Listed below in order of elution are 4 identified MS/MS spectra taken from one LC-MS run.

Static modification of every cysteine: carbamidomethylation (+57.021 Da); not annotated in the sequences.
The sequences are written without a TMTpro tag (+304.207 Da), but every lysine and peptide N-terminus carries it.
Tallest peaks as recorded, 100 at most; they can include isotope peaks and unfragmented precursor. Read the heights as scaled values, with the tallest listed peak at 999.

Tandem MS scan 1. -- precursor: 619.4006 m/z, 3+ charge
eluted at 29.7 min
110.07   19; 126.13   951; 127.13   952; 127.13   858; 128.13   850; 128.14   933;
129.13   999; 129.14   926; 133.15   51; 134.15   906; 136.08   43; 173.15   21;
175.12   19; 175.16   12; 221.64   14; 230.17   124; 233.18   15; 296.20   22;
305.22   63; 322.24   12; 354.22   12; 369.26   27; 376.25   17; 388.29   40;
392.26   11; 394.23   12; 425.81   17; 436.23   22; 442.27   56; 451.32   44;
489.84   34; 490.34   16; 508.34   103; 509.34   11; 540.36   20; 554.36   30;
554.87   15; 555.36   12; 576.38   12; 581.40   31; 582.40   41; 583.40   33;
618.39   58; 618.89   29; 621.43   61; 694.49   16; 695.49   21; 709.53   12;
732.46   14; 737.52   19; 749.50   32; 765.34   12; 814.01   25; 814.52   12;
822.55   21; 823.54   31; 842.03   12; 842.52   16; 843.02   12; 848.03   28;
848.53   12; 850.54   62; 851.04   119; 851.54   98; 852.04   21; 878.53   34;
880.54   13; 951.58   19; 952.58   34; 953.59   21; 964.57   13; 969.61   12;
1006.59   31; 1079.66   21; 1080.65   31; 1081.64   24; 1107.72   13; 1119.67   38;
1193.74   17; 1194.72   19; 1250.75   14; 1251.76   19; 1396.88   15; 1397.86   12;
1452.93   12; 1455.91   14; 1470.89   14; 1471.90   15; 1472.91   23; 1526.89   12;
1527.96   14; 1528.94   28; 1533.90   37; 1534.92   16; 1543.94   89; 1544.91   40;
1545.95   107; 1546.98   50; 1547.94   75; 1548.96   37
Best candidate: KLQEQLGK
Conf.: 99%
Other candidates: none in contention
Mass error: +4.7 ppm | Explained intensity: 79% | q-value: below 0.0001 | Residues whose order the peaks leave open: none
Fragment assignments:
451.32,y1
508.34,y2
621.43,y3
749.50,y4
878.53,y5
1006.59,y6
1119.67,y7
737.52,b1
369.26,b1++
425.81,b2++
489.84,b3++
1107.72,b4
554.36,b4++
490.34,y2-H2O
732.46,y4-NH3
709.53,a1
305.22,intact tag
126.13,tag reporter
127.13,tag reporter
127.13,tag reporter
128.13,tag reporter
128.14,tag reporter
129.13,tag reporter
129.14,tag reporter
133.15,tag reporter
134.15,tag reporter
509.34,y2 13C

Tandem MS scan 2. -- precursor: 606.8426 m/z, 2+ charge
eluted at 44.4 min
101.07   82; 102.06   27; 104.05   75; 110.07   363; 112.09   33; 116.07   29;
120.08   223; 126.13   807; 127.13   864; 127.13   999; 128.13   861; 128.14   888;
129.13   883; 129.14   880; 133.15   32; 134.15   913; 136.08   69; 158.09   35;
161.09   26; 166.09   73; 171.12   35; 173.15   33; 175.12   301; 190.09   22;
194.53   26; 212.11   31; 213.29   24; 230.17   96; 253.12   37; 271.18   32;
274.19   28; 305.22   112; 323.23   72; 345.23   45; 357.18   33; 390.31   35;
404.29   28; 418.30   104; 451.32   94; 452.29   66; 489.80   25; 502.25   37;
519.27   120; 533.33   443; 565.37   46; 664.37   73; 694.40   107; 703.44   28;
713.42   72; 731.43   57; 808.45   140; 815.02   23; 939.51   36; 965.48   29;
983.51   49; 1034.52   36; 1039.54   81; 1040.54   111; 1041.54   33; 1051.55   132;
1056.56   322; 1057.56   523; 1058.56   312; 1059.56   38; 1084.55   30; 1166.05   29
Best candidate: FLENMVR
Conf.: 95%
Other candidates: none in contention
Mass error: +4.1 ppm | Explained intensity: 68% | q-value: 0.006 | Residues whose order the peaks leave open: none
Fragment assignments:
175.12,y1
274.19,y2
519.27,y4
452.29,b1
565.37,b2
694.40,b3
808.45,b4
939.51,b5
158.09,y1-NH3
502.25,y4-NH3
357.18,int(LEN)
102.06,imm E
104.05,imm M
112.09,imm R-NH3
120.08,imm F
126.13,tag reporter
127.13,tag reporter
127.13,tag reporter
128.13,tag reporter
128.14,tag reporter
129.13,tag reporter
129.14,tag reporter
133.15,tag reporter
134.15,tag reporter

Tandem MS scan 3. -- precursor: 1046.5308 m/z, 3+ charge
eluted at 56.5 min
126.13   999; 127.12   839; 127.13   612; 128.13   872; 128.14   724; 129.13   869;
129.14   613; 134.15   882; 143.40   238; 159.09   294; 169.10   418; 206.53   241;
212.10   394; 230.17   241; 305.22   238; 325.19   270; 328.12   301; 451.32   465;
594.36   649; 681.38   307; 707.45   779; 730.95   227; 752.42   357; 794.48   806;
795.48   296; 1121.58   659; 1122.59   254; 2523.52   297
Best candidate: AAFLSPDDPAVWAGLMAACHADDK
Conf.: 90%
Other candidates: none in contention
Mass error: +3.1 ppm | Explained intensity: 80% | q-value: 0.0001 | Residues whose order the peaks leave open: A1-F3, P6-H20
Fragment assignments:
451.32,y1
681.38,y3
752.42,y4
594.36,b3
707.45,b4
794.48,b5
169.10,int(PA)
328.12,int(PDD)
159.09,imm W
305.22,intact tag
126.13,tag reporter
127.12,tag reporter
127.13,tag reporter
128.13,tag reporter
128.14,tag reporter
129.13,tag reporter
129.14,tag reporter
134.15,tag reporter
795.48,b5 13C

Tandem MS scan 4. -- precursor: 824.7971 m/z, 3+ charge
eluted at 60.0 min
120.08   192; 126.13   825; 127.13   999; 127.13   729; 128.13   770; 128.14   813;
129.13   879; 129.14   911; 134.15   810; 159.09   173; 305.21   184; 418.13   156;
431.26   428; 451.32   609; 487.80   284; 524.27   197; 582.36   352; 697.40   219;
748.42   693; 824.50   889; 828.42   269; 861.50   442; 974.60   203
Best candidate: SQVEILASQLTGLMDMK
Conf.: 90%
Other candidates: none in contention
Mass error: +2.8 ppm | Explained intensity: 78% | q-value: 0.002 | Residues whose order the peaks leave open: S1-E4, A7-M14
Fragment assignments:
451.32,y1
582.36,y2
697.40,y3
748.42,b4
861.50,b5
974.60,b6
305.21,intact tag
126.13,tag reporter
127.13,tag reporter
127.13,tag reporter
128.13,tag reporter
128.14,tag reporter
129.13,tag reporter
129.14,tag reporter
134.15,tag reporter

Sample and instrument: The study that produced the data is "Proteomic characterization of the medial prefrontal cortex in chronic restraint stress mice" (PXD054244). Sample: Mus musculus. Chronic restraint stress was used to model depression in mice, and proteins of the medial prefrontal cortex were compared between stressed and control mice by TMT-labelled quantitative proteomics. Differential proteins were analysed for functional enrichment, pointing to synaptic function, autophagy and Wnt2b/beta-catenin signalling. Sample conditions: material: medial prefrontal cortex. The digestion used trypsin. The mass spectrometer was Orbitrap Fusion Lumos.